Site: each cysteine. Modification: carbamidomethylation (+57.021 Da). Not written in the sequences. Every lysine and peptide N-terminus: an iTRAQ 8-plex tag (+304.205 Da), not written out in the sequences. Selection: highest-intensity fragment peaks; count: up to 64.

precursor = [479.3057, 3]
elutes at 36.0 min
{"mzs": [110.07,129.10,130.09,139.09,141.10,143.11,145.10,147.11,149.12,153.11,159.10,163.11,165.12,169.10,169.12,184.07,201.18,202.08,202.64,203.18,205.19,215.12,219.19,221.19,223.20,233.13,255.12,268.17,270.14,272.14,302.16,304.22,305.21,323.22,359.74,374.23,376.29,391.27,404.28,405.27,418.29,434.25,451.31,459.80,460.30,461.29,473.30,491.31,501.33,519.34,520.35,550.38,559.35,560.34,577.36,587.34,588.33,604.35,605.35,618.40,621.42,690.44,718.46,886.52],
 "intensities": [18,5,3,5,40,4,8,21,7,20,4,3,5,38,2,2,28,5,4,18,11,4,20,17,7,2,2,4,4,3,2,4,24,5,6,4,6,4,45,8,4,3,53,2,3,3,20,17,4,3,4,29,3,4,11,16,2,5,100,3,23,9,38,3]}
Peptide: VSNLPAVK
ID confidence: near certain, 99%
Modifications: only the fixed ones
Elemental formula: C51[13C]14H114N16[15N]2O17
Precursor mass error: -4.7 ppm
Share of listed intensity explained: 50%
Bonds covered: 7 of 7
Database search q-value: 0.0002
Order not fixed by the main ion series: none
Fragment matches:
451.31,y_1 +K
550.38,y_2 +V
621.42,y_3 +A
359.74,y_4++ +P
473.30,y_6++ +NL
404.28,b_1 +V
491.31,b_2 +S
605.35,b_3 +N
886.52,b_6 +LPA
587.34,b_3-H2O
588.33,b_3-NH3
376.29,a_1
577.36,a_3
169.10,internal-PA
305.21,cleaved tag

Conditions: Sample: Capra hircus. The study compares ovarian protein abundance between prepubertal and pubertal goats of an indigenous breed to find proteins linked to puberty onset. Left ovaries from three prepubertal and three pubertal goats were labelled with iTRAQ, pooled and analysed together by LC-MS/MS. Digested with trypsin. Mass spectrometer used: Q Exactive HF.